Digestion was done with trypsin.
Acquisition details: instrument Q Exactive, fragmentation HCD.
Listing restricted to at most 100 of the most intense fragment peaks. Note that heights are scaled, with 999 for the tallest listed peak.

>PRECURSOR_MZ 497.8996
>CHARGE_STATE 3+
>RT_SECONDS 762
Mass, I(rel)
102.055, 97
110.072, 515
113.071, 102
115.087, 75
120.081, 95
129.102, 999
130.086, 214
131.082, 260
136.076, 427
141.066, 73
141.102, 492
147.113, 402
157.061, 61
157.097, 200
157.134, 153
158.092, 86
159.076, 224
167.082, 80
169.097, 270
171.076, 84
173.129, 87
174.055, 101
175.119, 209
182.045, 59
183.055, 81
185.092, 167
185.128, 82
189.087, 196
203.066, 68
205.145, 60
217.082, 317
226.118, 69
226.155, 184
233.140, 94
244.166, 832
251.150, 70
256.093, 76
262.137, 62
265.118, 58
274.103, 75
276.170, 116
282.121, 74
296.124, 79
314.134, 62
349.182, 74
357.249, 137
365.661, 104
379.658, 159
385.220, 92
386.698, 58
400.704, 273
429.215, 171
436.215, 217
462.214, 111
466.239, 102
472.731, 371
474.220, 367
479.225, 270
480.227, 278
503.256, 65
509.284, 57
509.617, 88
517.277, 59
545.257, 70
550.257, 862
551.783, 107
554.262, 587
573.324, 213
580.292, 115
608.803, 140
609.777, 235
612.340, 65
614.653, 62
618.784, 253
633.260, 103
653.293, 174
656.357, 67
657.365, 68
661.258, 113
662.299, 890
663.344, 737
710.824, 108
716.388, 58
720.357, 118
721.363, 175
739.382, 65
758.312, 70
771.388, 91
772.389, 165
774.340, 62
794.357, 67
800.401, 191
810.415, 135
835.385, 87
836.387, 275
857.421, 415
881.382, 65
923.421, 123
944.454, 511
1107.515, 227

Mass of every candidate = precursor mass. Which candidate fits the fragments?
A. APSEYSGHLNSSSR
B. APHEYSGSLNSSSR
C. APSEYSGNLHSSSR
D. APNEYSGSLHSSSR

The peptide is APSEYSGHLNSSSR (A).

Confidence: confident
Fragment annotation: 102.055 E immonium | 110.072 H immonium | 136.076 Y immonium | 141.102 a2+ | 157.097 int(PS-CO) | 158.092 y1-NH3+ | 167.082 int(PS-H2O) | 169.097 b2+ | 175.119 y1+ | 185.092 int(PS) | 189.087 int(SE-CO) | 217.082 int(SE) | 251.150 int(HL) | 282.121 int(SGH) | 296.124 int(PSE-H2O) | 314.134 int(PSE) | 349.182 y3+ | 400.704 y7++ | 429.215 y8++ | 436.215 y4+ | 472.731 y9++ | 474.220 y13+++ | 545.257 y10-H2O++ | 550.257 y5+ | 554.262 y10++ | 609.777 y11-H2O++ | 618.784 y11++ | 653.293 y12-H2O++ | 662.299 y12++ | 663.344 y6+ | 710.824 y13++ | 800.401 y7+ | 857.421 y8+ | 944.454 y9+ | 1107.515 y10+